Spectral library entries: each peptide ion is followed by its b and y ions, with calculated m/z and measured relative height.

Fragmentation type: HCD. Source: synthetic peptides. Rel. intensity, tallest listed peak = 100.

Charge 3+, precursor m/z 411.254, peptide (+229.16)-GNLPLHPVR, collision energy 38
- 175.119 (42) (y(1)+);
- 186.124 (2) (y(3)++);
- 254.653 (9) (y(4)++);
- 274.187 (5) (y(2)+);
- 287.192 (6) (b(1)+);
- 359.722 (2) (y(6)++);
- 371.240 (84) (y(3)+);
- 401.235 (69) (b(2)+);
- 508.299 (27) (y(4)+);
- 514.319 (100) (b(3)+);
- 611.371 (13) (b(4)+);
- 621.383 (11) (y(5)+);
- 718.436 (11) (y(6)+);
- 724.456 (18) (b(5)+)

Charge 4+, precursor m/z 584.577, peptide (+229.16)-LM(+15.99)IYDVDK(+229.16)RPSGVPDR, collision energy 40
- 175.119 (88) (y(1)+);
- 343.254 (21) (b(1)+);
- 364.190 (4) (y(7)++);
- 387.199 (12) (y(3)+);
- 414.249 (100) (y(9)+++);
- 442.241 (2) (y(8)++);
- 452.591 (2) (y(10)+++);
- 485.614 (35) (y(11)+++);
- 490.290 (8) (b(2)+);
- 523.956 (1) (y(12)+++);
- 569.329 (12) (b(10)+++);
- 578.311 (2) (y(13)+++);
- 603.374 (4) (b(3)+);
- 616.006 (2) (y(14)+++);
- 617.346 (1) (b(12)+++);
- 620.870 (6) (y(9)++);
- 630.321 (7) (y(6)+);
- 650.369 (4) (b(13)+++);
- 721.062 (1) (b(15)+++);
- 727.373 (31) (y(7)+);
- 727.917 (2) (y(11)++);
- 766.437 (1) (b(4)+);
- 785.431 (2) (y(12)++);
- 866.963 (3) (y(13)++);
- 881.464 (5) (b(5)+);
- 923.505 (1) (y(14)++);
- 980.532 (4) (b(6)+);
- 1095.559 (2) (b(7)+)

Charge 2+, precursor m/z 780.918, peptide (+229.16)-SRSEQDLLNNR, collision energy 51
- 175.119 (80) (y(1)+);
- 289.162 (14) (y(2)+);
- 317.202 (23) (b(1)+);
- 403.205 (12) (y(3)+);
- 409.222 (8) (b(5)++);
- 466.735 (100) (b(6)++);
- 473.303 (11) (b(2)+);
- 516.289 (10) (y(4)+);
- 523.277 (3) (b(7)++);
- 560.335 (5) (b(3)+);
- 629.373 (34) (y(5)+);
- 689.378 (28) (b(4)+);
- 744.400 (3) (y(6)+);
- 817.437 (9) (b(5)+);
- 872.458 (7) (y(7)+);
- 932.464 (50) (b(6)+);
- 1045.548 (4) (b(7)+);
- 1088.533 (3) (y(9)+)

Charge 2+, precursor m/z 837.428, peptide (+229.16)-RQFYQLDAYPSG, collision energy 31
- 163.071 (2) (y(2)+);
- 260.124 (47) (y(3)+);
- 386.271 (2) (b(1)+);
- 423.187 (5) (y(4)+);
- 533.306 (3) (b(6)++);
- 590.819 (100) (b(7)++);
- 626.338 (59) (b(8)++);
- 661.398 (1) (b(3)+);
- 707.869 (39) (b(9)++);
- 756.396 (4) (b(10)++);
- 799.912 (4) (b(11)++);
- 824.462 (2) (b(4)+);
- 952.520 (4) (b(5)+);
- 1065.604 (3) (b(6)+);
- 1180.631 (25) (b(7)+);
- 1251.668 (21) (b(8)+);
- 1414.732 (30) (b(9)+)

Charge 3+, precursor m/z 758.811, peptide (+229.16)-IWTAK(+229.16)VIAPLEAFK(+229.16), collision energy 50
- 343.254 (100) (b(1)+);
- 376.276 (50) (y(1)+);
- 523.344 (34) (y(2)+);
- 529.334 (49) (b(2)+);
- 529.842 (55) (b(5)++);
- 579.376 (27) (b(6)++);
- 594.381 (30) (y(3)+);
- 630.381 (45) (b(3)+);
- 635.918 (12) (b(7)++);
- 671.437 (7) (b(8)++);
- 701.418 (33) (b(4)+);
- 723.424 (16) (y(4)+);
- 787.508 (13) (y(10)++);
- 836.508 (7) (y(5)+);
- 873.550 (8) (y(12)++);
- 876.545 (3) (b(12)++);
- 933.561 (18) (y(6)+);
- 1004.598 (8) (y(7)+);
- 1058.676 (13) (b(5)+);
- 1117.682 (2) (y(8)+);
- 1157.745 (4) (b(6)+)

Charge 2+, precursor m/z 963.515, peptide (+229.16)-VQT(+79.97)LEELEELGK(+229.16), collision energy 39
- 329.239 (100) (b(1)+);
- 376.276 (54) (y(1)+);
- 433.297 (79) (y(2)+);
- 457.297 (56) (b(2)+);
- 546.381 (57) (y(3)+);
- 675.424 (34) (y(4)+);
- 804.466 (27) (y(5)+);
- 917.551 (29) (y(6)+);
- 1046.593 (26) (y(7)+);
- 1175.636 (24) (y(8)+);
- 1288.720 (21) (y(9)+)

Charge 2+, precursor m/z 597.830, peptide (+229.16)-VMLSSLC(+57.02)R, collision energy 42
- 175.119 (100) (y(1)+);
- 329.239 (74) (b(1)+);
- 335.150 (16) (y(2)+);
- 448.234 (7) (y(3)+);
- 460.279 (64) (b(2)+);
- 535.266 (9) (y(4)+);
- 573.363 (37) (b(3)+);
- 622.298 (16) (y(5)+);
- 660.395 (39) (b(4)+);
- 735.382 (13) (y(6)+);
- 747.427 (41) (b(5)+);
- 860.511 (5) (b(6)+);
- 866.422 (34) (y(7)+)

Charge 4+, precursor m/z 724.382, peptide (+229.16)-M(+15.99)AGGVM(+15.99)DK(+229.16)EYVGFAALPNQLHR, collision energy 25
- 175.119 (6) (y(1)+);
- 312.178 (3) (y(2)+);
- 382.712 (33) (y(6)++);
- 425.262 (2) (y(3)+);
- 439.254 (6) (y(7)++);
- 474.772 (3) (y(8)++);
- 510.291 (2) (y(9)++);
- 583.825 (2) (y(10)++);
- 612.336 (4) (y(11)++);
- 640.841 (5) (b(8)++);
- 661.354 (4) (b(5)+);
- 667.363 (7) (y(5)+);
- 696.379 (3) (y(16)+++);
- 705.362 (16) (b(9)++);
- 764.416 (100) (y(6)+);
- 786.894 (13) (b(10)++);
- 836.428 (17) (b(11)++);
- 864.939 (27) (b(12)++);
- 877.500 (8) (y(7)+);
- 907.470 (3) (b(21)+++);
- 938.473 (10) (b(13)++);
- 948.537 (13) (y(8)+);
- 973.991 (12) (b(14)++);
- 1009.510 (51) (b(15)++);
- 1019.574 (6) (y(9)+);
- 1066.052 (17) (b(16)++);
- 1223.664 (5) (y(11)+)

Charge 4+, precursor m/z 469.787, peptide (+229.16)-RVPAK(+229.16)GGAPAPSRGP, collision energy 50
- 116.071 (35) (y(1)+);
- 173.092 (43) (y(2)+);
- 193.639 (35) (b(1)++);
- 257.143 (11) (y(5)++);
- 327.218 (3) (b(4)++);
- 329.193 (9) (y(3)+);
- 337.567 (2) (b(5)+++);
- 341.188 (23) (y(7)++);
- 356.574 (3) (b(6)+++);
- 375.582 (12) (b(7)+++);
- 386.271 (29) (b(1)+);
- 399.261 (10) (b(8)+++);
- 416.225 (45) (y(4)+);
- 431.612 (11) (b(9)+++);
- 455.291 (3) (b(10)+++);
- 513.278 (100) (y(5)+);
- 534.358 (8) (b(6)++);
- 562.869 (31) (b(7)++);
- 584.315 (28) (y(6)+);
- 598.387 (23) (b(8)++);
- 646.914 (5) (b(9)++);
- 653.430 (14) (b(4)+);
- 681.368 (23) (y(7)+);
- 752.405 (3) (y(8)+);
- 809.426 (4) (y(9)+);
- 866.448 (9) (y(10)+)

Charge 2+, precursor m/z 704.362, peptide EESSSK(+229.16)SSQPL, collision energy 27
- 132.102 (2) (y(1)+);
- 229.155 (100) (y(2)+);
- 357.213 (4) (y(3)+);
- 575.319 (4) (y(9)++);
- 590.288 (15) (b(9)++);
- 638.815 (5) (b(10)++);
- 877.446 (6) (b(6)+);
- 964.478 (3) (b(7)+);
- 1051.510 (8) (b(8)+);
- 1179.569 (54) (b(9)+)

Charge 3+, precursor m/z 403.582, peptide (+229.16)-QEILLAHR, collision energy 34
- 156.593 (3) (y(2)++);
- 175.119 (29) (y(1)+);
- 192.111 (2) (y(3)++);
- 248.653 (1) (y(4)++);
- 312.178 (9) (y(2)+);
- 358.229 (33) (b(1)+);
- 383.215 (31) (y(3)+);
- 487.271 (100) (b(2)+);
- 496.299 (37) (y(4)+);
- 600.355 (34) (b(3)+);
- 609.383 (16) (y(5)+);
- 713.440 (10) (b(4)+)

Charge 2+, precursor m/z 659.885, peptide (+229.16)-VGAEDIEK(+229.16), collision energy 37
- 329.239 (49) (b(1)+);
- 376.276 (59) (y(1)+);
- 386.260 (23) (b(2)+);
- 457.297 (20) (b(3)+);
- 505.318 (32) (y(2)+);
- 586.340 (24) (b(4)+);
- 618.402 (72) (y(3)+);
- 701.367 (100) (b(5)+);
- 733.429 (25) (y(4)+);
- 814.451 (21) (b(6)+);
- 862.472 (16) (y(5)+);
- 933.509 (9) (y(6)+);
- 943.493 (30) (b(7)+);
- 990.531 (74) (y(7)+)